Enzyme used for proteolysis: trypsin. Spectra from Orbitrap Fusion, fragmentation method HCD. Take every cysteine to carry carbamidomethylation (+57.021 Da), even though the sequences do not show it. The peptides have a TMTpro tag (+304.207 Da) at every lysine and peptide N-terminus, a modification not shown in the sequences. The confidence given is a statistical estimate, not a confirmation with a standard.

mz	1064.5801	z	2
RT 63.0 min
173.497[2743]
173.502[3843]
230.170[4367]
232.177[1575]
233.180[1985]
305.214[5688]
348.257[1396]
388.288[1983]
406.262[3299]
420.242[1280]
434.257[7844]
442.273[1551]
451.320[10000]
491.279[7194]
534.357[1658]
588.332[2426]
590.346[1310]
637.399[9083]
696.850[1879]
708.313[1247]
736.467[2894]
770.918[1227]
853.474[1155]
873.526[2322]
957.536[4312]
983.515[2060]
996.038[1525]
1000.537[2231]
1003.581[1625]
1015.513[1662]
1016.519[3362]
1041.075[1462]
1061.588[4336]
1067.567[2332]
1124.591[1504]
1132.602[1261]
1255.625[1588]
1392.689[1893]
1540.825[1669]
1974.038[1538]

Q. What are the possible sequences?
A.
  EGPPPAVDGMHVWK - 0.99

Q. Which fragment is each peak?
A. 305.21 [cleaved tag]; 406.26 [a1]; 434.26 [b1]; 451.32 [y1]; 491.28 [b2]; 588.33 [b3]; 637.40 [y2]; 696.85 [b11(2+)]; 736.47 [y3]; 770.92 [y11(2+)]; 853.47 [b6]; 873.53 [y4]; 1061.59 [y6]; 1067.57 [b8]; 1124.59 [b9]; 1255.63 [b10]; 1392.69 [b11]; 1540.83 [y11]